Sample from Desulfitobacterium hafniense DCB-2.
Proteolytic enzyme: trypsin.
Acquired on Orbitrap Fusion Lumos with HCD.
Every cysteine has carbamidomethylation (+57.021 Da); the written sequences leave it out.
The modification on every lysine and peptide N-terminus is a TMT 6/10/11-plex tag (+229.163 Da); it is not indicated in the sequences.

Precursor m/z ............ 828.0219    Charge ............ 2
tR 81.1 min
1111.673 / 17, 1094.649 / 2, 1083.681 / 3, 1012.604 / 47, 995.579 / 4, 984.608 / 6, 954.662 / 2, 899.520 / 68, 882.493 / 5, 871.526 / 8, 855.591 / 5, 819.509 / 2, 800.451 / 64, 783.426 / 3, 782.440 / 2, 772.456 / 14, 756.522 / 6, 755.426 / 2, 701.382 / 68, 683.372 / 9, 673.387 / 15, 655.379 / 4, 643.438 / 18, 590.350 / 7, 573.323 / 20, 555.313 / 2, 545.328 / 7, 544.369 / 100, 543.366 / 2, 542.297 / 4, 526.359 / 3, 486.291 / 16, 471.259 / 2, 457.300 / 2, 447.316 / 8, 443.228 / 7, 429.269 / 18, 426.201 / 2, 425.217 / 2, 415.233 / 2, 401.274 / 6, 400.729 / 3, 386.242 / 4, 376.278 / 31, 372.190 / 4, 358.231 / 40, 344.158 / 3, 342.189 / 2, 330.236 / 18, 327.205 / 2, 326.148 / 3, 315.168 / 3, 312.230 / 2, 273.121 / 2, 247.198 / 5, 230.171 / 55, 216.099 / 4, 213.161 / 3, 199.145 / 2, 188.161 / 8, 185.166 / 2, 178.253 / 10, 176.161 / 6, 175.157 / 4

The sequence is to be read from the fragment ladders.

The precursor m/z of 828.0219 at charge 2+ translates to a neutral mass of 1654.029 Da.

Series: y; read from: C-terminus; start: water plus a proton (19.018):
y1 376.278: +357.260 = K(+229.16)
y2 447.316: +71.038 = A
y3 544.369: +97.053 = P
y4 643.438: +99.069 = V
y5 756.522: +113.084 = L/I
y6 855.591: +99.069 = V
y7 954.662: +99.071 = V
From: last y ion; to: whole peptide (MH+); difference: 700.37 = a gap, not read here

b ions in order from the N-terminus, measured from a proton (1.007):
b1 358.231: +357.224 = Q with the terminal +229.16
b2 429.269: +71.038 = A
b3 486.291: +57.022 = G
b4 573.323: +87.032 = S
b5 701.382: +128.059 = Q
b6 800.451: +99.069 = V
b7 899.520: +99.069 = V
b8 1012.604: +113.084 = L/I
b9 1111.673: +99.069 = V
Between the last b ion and the whole peptide (MH+ - H2O): 525.35 = a gap, not read here

Peptide match QAGSQVVLVPAK; calc. mass 1654.018 Da. These steps cannot tell L from I.

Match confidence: 99%
Assignments: y1 (376.278), y2 (447.316), y3 (544.369), y4 (643.438), y5 (756.522), y6 (855.591), y7 (954.662), b1 (358.231), b2 (429.269), b3 (486.291), b4 (573.323), b5 (701.382), b6 (800.451), b7 (899.520), b8 (1012.604), b9 (1111.673), y3-H2O (526.359), b4-H2O (555.313), b5-H2O (683.372), b6-H2O (782.440), b6-NH3 (783.426), b7-NH3 (882.493), b8-NH3 (995.579), b9-NH3 (1094.649), a1 (330.236), a2 (401.274), a4 (545.328), a5 (673.387), a6 (772.456), a7 (871.526), a8 (984.608), a9 (1083.681), precursor-NH3++ (819.509), internal-VL-CO (185.166), internal-VV (199.145), internal-VL (213.161), internal-SQ (216.099), internal-GSQ (273.121), internal-VVL (312.230), internal-SQV (315.168), internal-QVV (327.205), internal-AGSQ (344.158), internal-GSQV (372.190), cleaved tag (230.171)